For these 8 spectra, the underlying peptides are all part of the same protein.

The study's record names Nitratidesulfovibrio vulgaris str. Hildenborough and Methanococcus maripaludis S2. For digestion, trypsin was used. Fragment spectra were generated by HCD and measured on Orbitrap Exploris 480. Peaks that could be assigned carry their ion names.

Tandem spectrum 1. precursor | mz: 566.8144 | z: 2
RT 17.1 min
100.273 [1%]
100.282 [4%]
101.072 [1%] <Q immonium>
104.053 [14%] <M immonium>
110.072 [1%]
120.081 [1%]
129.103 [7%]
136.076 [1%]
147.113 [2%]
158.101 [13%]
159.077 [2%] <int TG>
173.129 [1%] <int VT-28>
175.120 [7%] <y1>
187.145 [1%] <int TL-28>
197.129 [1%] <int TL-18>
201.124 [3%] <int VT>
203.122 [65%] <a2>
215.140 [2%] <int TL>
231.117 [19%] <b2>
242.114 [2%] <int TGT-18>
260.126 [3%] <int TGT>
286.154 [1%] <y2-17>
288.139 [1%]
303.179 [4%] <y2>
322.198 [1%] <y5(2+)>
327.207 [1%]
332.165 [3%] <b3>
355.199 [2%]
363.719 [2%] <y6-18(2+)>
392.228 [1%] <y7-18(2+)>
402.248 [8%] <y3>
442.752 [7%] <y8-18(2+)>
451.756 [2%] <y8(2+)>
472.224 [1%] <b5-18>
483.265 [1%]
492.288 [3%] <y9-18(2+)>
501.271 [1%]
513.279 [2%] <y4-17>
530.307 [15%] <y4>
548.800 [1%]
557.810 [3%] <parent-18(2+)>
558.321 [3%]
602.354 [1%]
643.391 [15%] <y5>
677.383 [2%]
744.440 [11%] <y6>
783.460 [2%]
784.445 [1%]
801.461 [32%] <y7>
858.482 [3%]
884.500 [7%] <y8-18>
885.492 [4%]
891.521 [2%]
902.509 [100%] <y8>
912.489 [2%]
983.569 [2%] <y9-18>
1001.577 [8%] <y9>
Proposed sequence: MVTGTLQVQR
Probability correct: 0.99

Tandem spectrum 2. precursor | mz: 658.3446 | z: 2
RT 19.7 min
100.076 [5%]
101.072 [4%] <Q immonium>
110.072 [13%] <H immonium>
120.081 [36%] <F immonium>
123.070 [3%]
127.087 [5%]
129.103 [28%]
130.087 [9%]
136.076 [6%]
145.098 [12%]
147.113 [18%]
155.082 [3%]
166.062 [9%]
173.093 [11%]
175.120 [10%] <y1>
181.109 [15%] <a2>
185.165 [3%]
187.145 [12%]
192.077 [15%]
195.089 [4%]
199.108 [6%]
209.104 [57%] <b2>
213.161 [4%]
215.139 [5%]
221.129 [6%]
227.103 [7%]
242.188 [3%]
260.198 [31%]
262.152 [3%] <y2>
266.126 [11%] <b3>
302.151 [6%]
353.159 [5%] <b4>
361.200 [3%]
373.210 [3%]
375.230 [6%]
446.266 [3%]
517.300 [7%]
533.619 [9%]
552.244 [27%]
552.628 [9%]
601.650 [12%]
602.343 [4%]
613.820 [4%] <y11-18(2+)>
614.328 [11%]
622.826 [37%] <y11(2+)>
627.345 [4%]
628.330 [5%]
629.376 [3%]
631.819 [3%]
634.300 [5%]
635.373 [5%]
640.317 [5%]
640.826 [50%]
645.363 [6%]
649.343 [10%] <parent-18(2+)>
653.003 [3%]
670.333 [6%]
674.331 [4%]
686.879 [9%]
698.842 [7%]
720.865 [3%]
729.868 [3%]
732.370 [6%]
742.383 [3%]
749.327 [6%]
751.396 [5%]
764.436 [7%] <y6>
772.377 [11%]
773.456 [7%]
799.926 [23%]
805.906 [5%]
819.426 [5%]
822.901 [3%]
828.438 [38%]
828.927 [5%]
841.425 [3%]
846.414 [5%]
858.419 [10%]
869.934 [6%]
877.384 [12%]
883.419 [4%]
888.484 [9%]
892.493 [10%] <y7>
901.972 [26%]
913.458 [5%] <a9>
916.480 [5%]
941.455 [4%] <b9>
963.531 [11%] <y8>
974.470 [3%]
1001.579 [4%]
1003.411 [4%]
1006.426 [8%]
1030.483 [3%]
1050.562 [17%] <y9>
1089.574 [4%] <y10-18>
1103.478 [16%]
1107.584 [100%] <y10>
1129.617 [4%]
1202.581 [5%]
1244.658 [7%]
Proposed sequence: AHGSAQEFLISR
Probability correct: 0.99
Likely co-fragmented peptide: ATFGPEKDQLDKQAADLK, charge 3, m/z 659.01; its peaks: y1 147.113, b2 173.093, y2 260.198, y4 446.266, y5 517.300, y6 645.363, y7 773.456, y8 888.484, b11 1202.581, y11 1244.658

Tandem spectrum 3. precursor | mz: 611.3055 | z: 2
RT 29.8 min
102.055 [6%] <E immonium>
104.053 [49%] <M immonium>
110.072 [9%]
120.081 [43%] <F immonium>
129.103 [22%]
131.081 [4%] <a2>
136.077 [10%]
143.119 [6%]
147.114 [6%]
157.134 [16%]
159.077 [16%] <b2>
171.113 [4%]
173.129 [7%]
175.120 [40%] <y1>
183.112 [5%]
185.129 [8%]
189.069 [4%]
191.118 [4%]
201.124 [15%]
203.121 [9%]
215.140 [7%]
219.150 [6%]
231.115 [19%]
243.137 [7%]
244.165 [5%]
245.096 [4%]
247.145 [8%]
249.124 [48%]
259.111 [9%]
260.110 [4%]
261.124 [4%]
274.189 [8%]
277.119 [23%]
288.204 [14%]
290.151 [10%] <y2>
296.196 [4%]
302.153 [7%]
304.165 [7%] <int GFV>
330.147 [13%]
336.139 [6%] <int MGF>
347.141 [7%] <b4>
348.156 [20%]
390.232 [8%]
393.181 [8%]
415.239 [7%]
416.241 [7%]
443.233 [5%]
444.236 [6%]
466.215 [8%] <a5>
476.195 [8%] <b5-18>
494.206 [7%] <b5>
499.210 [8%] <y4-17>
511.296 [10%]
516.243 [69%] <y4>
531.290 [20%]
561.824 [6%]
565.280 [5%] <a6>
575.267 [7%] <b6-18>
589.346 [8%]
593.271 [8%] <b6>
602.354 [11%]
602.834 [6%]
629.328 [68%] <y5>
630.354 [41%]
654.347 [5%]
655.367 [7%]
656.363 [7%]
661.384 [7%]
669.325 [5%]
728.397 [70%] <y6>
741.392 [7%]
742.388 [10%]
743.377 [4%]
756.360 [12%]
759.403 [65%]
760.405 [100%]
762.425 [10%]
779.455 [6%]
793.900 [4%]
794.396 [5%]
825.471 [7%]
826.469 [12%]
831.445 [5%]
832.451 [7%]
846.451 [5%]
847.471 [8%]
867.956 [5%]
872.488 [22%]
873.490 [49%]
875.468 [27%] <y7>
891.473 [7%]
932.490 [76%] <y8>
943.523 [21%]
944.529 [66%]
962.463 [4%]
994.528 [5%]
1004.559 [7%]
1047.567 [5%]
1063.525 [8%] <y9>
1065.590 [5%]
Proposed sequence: TGMGFVLPEDR
Probability correct: 0.99
Likely co-fragmented peptide: EFAIEVNEIR, charge 2, m/z 610.32; its peaks: b2 277.119, y2 288.204, b3 348.156, y4 531.290, y6 759.403, y7 872.488, y8 943.523

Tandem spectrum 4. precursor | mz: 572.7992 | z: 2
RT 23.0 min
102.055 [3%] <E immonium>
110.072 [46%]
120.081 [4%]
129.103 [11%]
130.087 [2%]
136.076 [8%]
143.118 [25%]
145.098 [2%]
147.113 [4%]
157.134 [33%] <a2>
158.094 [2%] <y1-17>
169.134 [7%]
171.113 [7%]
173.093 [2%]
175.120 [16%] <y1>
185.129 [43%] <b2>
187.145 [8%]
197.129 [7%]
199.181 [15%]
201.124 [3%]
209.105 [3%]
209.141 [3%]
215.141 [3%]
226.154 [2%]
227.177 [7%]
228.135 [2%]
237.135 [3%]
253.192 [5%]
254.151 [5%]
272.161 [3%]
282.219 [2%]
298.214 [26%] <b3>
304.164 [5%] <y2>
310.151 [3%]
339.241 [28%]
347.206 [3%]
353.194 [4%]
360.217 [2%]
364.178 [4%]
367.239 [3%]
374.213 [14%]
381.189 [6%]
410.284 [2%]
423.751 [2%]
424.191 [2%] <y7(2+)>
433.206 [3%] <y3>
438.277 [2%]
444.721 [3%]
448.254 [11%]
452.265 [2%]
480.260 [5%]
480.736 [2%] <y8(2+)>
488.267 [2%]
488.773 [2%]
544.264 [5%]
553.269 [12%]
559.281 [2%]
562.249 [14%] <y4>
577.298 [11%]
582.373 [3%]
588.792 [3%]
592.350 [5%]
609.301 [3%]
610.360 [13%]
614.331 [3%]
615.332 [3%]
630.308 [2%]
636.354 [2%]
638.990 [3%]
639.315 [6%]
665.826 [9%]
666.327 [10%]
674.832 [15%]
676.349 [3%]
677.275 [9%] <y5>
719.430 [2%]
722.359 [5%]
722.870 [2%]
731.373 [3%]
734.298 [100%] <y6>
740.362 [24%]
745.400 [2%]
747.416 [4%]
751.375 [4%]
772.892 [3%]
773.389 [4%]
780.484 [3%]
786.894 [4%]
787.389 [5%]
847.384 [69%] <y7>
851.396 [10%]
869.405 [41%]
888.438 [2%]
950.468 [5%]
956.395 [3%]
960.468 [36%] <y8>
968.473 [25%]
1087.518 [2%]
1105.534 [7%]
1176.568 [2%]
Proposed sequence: ALLLGDEEER
Probability correct: 0.99

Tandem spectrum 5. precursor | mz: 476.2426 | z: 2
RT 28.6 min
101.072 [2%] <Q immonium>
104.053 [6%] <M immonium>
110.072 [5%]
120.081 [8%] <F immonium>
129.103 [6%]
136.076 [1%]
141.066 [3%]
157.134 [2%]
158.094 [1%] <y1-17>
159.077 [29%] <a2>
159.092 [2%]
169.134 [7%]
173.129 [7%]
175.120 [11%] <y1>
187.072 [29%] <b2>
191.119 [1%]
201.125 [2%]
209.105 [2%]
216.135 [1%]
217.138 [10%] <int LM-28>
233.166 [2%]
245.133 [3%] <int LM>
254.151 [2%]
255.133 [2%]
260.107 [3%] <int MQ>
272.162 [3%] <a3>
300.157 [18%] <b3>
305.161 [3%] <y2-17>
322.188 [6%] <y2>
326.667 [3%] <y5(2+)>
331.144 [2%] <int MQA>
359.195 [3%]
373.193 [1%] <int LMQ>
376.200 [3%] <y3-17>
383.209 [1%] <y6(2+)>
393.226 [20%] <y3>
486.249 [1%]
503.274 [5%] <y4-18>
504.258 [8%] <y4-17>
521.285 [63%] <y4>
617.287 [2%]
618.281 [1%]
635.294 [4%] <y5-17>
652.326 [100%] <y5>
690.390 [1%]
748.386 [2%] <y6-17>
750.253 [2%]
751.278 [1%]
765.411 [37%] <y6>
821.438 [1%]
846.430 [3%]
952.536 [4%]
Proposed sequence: DALMQAFR
Probability correct: 0.99

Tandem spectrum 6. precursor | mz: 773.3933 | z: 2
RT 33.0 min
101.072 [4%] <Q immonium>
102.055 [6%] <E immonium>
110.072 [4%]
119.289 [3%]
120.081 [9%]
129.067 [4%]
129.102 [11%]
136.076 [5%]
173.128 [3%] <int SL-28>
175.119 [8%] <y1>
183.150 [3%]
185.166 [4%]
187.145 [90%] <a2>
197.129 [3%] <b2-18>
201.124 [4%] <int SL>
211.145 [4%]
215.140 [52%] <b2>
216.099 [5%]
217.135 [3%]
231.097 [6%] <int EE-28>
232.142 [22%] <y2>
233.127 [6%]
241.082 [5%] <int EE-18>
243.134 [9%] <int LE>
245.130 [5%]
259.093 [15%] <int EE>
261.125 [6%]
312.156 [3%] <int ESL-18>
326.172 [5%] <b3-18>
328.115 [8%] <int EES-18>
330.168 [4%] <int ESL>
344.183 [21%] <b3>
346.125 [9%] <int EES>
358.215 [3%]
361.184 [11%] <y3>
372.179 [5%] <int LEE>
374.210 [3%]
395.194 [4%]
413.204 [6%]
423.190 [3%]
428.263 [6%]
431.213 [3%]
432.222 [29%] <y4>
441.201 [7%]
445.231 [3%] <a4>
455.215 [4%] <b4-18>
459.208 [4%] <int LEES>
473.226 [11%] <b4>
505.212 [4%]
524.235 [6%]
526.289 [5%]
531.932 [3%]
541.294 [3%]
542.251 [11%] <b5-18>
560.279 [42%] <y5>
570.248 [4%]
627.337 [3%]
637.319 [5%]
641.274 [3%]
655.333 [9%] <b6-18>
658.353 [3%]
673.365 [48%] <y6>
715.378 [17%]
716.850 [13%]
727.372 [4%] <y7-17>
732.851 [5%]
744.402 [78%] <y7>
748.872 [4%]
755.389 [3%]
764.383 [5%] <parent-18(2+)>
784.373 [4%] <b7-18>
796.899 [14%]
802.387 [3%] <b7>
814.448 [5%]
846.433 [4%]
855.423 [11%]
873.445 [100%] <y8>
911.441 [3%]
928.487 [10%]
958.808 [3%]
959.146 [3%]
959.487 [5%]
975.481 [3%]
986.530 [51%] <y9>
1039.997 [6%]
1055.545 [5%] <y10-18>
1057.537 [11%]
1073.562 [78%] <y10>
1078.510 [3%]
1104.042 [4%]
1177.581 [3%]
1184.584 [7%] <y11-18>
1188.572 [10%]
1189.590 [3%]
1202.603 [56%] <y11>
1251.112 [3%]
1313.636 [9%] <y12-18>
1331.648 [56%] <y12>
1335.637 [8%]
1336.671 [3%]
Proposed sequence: TLEESLEALQAEGR
Probability correct: 0.99

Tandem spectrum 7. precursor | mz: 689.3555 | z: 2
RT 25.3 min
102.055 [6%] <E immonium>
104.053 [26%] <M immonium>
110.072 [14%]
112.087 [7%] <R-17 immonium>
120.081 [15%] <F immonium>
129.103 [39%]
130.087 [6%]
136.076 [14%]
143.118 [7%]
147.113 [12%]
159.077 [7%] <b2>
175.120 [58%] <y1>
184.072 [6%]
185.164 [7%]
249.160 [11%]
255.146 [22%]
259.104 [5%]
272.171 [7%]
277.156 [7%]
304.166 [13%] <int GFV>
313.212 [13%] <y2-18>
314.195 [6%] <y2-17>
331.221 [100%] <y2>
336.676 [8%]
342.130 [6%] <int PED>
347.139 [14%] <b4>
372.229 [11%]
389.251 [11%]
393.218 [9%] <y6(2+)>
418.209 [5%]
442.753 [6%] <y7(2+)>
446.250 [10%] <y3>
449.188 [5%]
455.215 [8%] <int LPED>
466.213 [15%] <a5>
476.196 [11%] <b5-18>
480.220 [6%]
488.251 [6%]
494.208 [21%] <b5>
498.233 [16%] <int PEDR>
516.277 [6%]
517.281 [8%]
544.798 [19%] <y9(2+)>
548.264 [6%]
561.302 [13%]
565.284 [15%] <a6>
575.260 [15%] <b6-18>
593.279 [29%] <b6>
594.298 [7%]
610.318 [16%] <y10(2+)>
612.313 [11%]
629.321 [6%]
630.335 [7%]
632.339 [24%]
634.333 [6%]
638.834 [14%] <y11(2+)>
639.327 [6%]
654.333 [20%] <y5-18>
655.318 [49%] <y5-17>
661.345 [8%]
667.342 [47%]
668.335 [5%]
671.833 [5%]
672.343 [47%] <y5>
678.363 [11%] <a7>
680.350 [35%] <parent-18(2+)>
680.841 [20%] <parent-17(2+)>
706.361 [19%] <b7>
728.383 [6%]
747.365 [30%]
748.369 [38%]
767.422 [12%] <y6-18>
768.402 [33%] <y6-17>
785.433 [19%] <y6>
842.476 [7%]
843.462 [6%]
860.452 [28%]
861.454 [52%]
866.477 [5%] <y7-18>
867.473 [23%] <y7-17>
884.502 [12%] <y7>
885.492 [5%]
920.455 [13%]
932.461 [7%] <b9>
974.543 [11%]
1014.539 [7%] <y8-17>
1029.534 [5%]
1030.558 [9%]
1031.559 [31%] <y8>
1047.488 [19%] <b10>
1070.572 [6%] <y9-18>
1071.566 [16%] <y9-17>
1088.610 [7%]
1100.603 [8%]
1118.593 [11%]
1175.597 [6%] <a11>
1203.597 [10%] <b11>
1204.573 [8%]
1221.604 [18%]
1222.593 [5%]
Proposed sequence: TGMGFVLPEDRR
Probability correct: 0.99

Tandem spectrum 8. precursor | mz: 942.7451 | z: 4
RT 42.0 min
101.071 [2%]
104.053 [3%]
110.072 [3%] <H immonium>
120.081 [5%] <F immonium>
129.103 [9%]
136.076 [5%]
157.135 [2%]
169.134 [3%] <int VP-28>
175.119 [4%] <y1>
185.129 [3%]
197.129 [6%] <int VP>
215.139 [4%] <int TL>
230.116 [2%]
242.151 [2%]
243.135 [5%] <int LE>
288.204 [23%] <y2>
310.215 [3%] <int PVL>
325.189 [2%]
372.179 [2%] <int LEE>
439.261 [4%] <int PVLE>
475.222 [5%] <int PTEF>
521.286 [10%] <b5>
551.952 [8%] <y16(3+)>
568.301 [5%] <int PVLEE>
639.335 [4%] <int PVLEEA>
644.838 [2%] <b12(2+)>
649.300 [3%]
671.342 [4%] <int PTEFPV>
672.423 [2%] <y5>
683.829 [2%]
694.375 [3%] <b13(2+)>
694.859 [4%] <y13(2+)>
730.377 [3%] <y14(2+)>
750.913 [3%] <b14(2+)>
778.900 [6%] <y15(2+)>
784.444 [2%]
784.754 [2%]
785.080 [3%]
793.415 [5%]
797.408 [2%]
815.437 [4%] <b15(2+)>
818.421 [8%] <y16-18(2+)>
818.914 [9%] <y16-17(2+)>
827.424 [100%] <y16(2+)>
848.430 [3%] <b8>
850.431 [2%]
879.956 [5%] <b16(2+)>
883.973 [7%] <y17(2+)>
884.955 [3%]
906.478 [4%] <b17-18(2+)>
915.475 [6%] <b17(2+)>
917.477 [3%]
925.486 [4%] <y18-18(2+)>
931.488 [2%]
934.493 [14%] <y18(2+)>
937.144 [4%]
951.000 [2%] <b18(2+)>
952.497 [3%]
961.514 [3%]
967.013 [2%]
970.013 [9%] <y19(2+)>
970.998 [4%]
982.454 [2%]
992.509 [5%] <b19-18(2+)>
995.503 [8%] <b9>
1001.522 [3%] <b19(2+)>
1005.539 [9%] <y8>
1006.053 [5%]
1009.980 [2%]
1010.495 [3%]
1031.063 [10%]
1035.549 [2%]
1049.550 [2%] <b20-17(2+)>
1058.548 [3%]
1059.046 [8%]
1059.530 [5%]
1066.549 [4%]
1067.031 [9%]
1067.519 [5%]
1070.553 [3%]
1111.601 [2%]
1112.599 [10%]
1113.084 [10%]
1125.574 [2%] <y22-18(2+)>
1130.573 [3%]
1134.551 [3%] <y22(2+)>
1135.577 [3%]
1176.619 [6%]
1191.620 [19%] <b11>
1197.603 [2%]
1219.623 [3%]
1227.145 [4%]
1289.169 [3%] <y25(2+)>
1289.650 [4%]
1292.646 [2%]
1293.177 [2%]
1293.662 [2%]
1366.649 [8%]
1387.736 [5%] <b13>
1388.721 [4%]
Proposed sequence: INHGVPTEFPVPVLEEAATLPPAPGGGDFADRIDLR
Probability correct: 0.99

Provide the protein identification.
Ribonuclease R (rnr, Q728Y5, Nitratidesulfovibrio vulgaris).

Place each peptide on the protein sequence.
DALMQAFR (17-24), TLEESLEALQAEGR (48-61), MVTGTLQVQR (78-87), TGMGFVLPEDR (88-98), TGMGFVLPEDRR (88-99), INHGVPTEFPVPVLEEAATLPPAPGGGDFADRIDLR (226-261), ALLLGDEEER (385-394), AHGSAQEFLISR (523-534).

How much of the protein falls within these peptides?
Coverage: 102 of 886 residues, 12%.